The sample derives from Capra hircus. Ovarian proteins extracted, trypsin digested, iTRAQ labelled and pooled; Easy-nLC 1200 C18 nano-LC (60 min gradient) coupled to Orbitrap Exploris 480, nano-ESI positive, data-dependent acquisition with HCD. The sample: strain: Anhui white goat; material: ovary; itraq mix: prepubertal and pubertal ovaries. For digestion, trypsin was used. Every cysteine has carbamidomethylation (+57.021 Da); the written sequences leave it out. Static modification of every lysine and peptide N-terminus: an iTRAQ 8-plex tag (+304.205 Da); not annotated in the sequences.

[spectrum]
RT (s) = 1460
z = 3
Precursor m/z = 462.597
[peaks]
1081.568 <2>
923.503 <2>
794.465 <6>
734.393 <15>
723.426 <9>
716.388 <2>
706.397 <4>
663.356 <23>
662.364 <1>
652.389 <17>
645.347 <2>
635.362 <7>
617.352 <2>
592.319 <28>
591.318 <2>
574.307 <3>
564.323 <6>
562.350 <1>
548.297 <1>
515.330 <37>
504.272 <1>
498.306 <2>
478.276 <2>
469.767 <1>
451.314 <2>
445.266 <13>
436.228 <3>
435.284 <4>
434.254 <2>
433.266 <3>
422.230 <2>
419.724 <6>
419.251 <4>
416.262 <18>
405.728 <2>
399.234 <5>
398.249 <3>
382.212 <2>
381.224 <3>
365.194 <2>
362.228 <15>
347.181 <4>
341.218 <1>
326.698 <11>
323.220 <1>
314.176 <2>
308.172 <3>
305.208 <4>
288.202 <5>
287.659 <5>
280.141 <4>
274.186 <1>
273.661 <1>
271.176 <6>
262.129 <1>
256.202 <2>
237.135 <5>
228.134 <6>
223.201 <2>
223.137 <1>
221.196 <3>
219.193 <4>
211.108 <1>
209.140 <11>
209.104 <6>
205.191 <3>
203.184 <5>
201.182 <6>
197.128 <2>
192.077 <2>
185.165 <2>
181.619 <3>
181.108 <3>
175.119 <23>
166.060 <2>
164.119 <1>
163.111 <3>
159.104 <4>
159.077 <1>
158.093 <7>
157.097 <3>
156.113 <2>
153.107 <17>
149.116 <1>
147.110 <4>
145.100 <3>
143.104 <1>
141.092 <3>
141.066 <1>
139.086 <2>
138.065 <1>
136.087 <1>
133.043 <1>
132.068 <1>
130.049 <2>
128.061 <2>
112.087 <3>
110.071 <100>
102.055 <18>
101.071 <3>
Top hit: GTEAAHVQLR
Match probability: 99%
Modified residues: only the fixed ones; Formula: C52[13C]7H100N19[15N]O18; Calculated monoisotopic mass: 1384.7730 Da; Share of listed intensity explained: 75%; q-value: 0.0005; Neutral mass: 1384.769 Da
Labelled peaks:
imm. Q 101.071
imm. E 102.055
imm. H 110.071
imm. R-NH3 112.087
y1-NH3 158.093
y1 175.119
int. AH-CO 181.108
int. AH 209.104
int. HV-CO 209.140
int. VQ 228.134
int. HV 237.135
y2-NH3 271.176
int. AAH 280.141
y2 288.202
int. AHV 308.172
y5++ 326.698
int. VQL 341.218
b1 362.228
int. HVQ 365.194
y3-H2O 398.249
y3-NH3 399.234
y3 416.262
a2 435.284
b6++ 436.228
b2-H2O 445.266
int. HVQL 478.276
y4-NH3 498.306
y9-NH3++ 504.272
y4 515.330
a3 564.323
b3-H2O 574.307
b3 592.319
y5-NH3 635.362
b4-H2O 645.347
y5 652.389
b4 663.356
y6-NH3 706.397
b5-H2O 716.388
y6 723.426
b5 734.393
y7 794.465
y8 923.503
b8-NH3 1081.568